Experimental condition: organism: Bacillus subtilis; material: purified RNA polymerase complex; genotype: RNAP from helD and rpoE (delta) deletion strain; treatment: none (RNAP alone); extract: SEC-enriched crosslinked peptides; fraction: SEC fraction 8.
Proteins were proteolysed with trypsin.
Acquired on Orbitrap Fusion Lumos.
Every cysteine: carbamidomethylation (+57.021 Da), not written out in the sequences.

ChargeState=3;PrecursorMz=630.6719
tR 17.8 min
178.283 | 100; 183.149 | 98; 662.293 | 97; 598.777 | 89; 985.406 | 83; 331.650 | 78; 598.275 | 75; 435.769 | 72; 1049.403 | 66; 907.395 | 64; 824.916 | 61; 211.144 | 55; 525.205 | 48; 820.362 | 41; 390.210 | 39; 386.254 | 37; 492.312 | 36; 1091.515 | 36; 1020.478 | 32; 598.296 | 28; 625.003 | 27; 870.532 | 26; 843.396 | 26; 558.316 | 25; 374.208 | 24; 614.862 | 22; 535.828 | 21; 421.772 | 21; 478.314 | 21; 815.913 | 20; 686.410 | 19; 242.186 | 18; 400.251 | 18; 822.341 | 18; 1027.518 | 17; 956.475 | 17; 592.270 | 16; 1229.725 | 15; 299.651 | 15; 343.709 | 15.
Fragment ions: y5 (662.293), y5^2+ (331.650), y7 +GT (820.362), y8 +S (907.395), y9 +L (1020.478), y10 +A (1091.515), y15^2+ (824.916), b2 +LK (242.186), b6 (686.410), b6^2+ (343.709), b7^2+ +I (400.251), b8 +A (870.532), b8^2+ (435.769), b9^2+ +L (492.312), b10^2+ +S (535.828), b12^2+ +GT (614.862), y5-CH4SO (598.296), y5-CH4SO^2+ (299.651), y8-CH4SO (843.396), y9-CH4SO (956.475), y10-CH4SO (1027.518), y15-H2O^2+ (815.913), prec-NH3^3+ (625.003)
Peptide candidates:
1) LKGLHHIALSGTPM(+15.99)ENR, highly likely, 90%
PTMs: oxidation on M14; Formula: C81H136N26O24S; Monoisotopic mass: 1888.9942 Da; Precursor mass error: -0.1 ppm; Bond coverage: 7 of 16; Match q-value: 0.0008; Residues whose order the peaks leave open: L1-K2, G3-H6, G11-T12, P13-R17